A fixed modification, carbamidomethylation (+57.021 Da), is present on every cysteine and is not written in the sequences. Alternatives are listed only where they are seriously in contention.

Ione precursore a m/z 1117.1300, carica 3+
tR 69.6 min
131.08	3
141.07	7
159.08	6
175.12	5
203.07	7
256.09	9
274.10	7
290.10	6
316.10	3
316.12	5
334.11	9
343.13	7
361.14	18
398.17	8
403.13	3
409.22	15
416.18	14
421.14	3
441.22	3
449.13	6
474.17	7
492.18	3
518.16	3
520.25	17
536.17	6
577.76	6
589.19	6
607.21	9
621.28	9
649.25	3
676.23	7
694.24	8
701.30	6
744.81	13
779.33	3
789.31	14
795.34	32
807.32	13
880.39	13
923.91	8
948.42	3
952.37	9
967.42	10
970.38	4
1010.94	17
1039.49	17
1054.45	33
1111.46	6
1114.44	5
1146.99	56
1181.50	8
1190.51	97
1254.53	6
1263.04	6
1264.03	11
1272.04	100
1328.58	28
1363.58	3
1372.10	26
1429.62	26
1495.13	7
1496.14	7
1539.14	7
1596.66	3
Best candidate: ASDSMDSLYSGQSSSSGITSCSDGTSNRDSFR
How sure: 0.99
PTMs: only the fixed ones | Monoisotopic mass: 3348.3743 Da | Backbone bonds with an ion: 24 of 31 | Protein match: SAM domain-containing protein SAMSN-1 (SAMSN1, Q9NSI8) | Precursor neutral mass: 3348.368 Da | Stretches of unproven order: A1-S2, G17-I18, G24-T25, S26-D29, S30-F31
Interpreted peaks: a2 at 131.08 | b2-H2O at 141.07 | b2 at 159.08 | y1 at 175.12 | internal SD at 203.07 | b3-H2O at 256.09 | b3 at 274.10 | internal SDS at 290.10 | internal DSM-H2O at 316.10 | internal DSM at 334.11 | b4-H2O at 343.13 | b4 at 361.14 | y3 at 409.22 | internal SDSM at 421.14 | y7 2+ at 441.22 | internal DSMD at 449.13 | b5-H2O at 474.17 | b5 at 492.18 | y9 2+ at 520.25 | y10 2+ at 577.76 | b6-H2O at 589.19 | b6 at 607.21 | y11 2+ at 621.28 | b7-H2O at 676.23 | b7 at 694.24 | y12 2+ at 701.30 | y13 2+ at 744.81 | b8-H2O at 789.31 | y14 2+ at 795.34 | b8 at 807.32 | y16 2+ at 880.39 | y17 2+ at 923.91 | b9-H2O at 952.37 | y18 2+ at 967.42 | b9 at 970.38 | y19 2+ at 1010.94 | y9 at 1039.49 | y20 2+ at 1054.45 | p-NH3 3+ at 1111.46 | b11 at 1114.44 | y22 2+ at 1146.99 | y23-H2O 2+ at 1181.50 | y23 2+ at 1190.51 | y24-H2O 2+ at 1263.04 | y24 2+ at 1272.04 | y25 2+ at 1328.58 | y26-NH3 2+ at 1363.58 | y26 2+ at 1372.10 | y27 2+ at 1429.62 | y28 2+ at 1495.13

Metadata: Taxon: Homo sapiens. The sample: strain: K562; material: cytoplasmic fraction; extract: total protein; method: nanoLC-MS/MS Q Exactive Plus, data-dependent. Cleaved with trypsin. The technique used to fragment the peptides was HCD.